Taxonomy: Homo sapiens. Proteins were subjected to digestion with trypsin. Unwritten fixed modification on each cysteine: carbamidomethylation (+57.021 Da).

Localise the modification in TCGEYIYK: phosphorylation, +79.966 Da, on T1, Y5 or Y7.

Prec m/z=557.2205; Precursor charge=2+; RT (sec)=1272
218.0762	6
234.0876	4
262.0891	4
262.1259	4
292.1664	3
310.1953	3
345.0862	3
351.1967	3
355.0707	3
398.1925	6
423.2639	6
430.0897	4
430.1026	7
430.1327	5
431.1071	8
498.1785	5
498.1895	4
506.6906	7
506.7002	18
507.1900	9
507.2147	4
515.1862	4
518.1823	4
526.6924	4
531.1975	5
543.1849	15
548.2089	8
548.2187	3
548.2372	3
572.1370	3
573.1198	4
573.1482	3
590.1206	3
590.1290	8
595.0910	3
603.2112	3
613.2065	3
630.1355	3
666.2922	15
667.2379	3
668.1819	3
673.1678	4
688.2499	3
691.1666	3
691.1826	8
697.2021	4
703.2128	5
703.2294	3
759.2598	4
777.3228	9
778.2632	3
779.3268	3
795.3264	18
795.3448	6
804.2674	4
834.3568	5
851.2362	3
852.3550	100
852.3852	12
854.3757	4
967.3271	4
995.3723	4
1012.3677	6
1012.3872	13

The position is Y5, as in TCGEY(ph)IYK. On the basis of y3 at 423.2639, b5 at 691.1826 and b6 at 804.2674, the site that fits is Y5, not Y7. It is Y5, and not T1, that fits y7^2 at 506.7002, y5 at 795.3264 and y6 at 852.3550.

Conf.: almost certain
Ion assignments:
* 423.2639 = y3
* 666.2922 = y4
* 795.3264 = y5
* 852.3550 = y6
* 1012.3872 = y7
* 506.7002 = y7^2
* 262.0891 = b2
* 691.1826 = b5
* 804.2674 = b6
* 967.3271 = b7
* 292.1664 = y2-18
* 777.3228 = y5-18
* 834.3568 = y6-18
* 995.3723 = y7-17
* 498.1785 = y7-17^2
* 430.1327 = b4-18
* 673.1678 = b5-18
* 234.0876 = a2
* 548.2187 = prec-18^2
* 430.1026 = int. GEY(ph)
* 543.1849 = int. GEY(ph)I